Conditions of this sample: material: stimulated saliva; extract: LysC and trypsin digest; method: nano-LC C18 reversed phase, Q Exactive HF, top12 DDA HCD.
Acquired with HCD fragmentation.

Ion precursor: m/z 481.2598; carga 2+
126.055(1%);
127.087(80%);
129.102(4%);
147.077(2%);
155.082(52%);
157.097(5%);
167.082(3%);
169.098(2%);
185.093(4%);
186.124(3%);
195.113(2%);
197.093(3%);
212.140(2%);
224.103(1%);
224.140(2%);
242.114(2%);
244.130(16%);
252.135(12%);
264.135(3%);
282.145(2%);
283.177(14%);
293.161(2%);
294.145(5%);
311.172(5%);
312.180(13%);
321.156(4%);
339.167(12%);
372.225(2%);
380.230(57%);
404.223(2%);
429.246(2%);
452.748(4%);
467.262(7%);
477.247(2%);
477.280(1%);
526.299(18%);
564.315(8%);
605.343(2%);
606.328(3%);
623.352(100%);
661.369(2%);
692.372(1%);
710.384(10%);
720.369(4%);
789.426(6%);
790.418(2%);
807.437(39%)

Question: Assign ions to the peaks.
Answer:
| m/z | ion |
|---|---|
| 372.225 | y3 |
| 429.246 | y4 |
| 526.299 | y5 |
| 623.352 | y6 |
| 312.180 | y6++ |
| 710.384 | y7 |
| 807.437 | y8 |
| 404.223 | y8++ |
| 452.748 | y9++ |
| 155.082 | b2 |
| 252.135 | b3 |
| 339.167 | b4 |
| 129.102 | y1-H2O |
| 606.328 | y6-NH3 |
| 692.372 | y7-H2O |
| 789.426 | y8-H2O |
| 790.418 | y8-NH3 |
| 321.156 | b4-H2O |
| 127.087 | a2 |
| 224.140 | a3 |
| 311.172 | a4 |
| 157.097 | internal-PS-CO |
| 167.082 | internal-PS-H2O |
| 185.093 | internal-PS |
| 195.113 | internal-PP |
| 264.135 | internal-PPS-H2O |
| 282.145 | internal-PPS |
| 477.247 | internal-PPGQP |

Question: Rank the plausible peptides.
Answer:
#1 GPPSPPGQPK [almost certain, 99%]

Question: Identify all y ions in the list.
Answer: y3, y4, y5, y6, y7, y8 and y9.

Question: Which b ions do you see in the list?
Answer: b2, b3 and b4.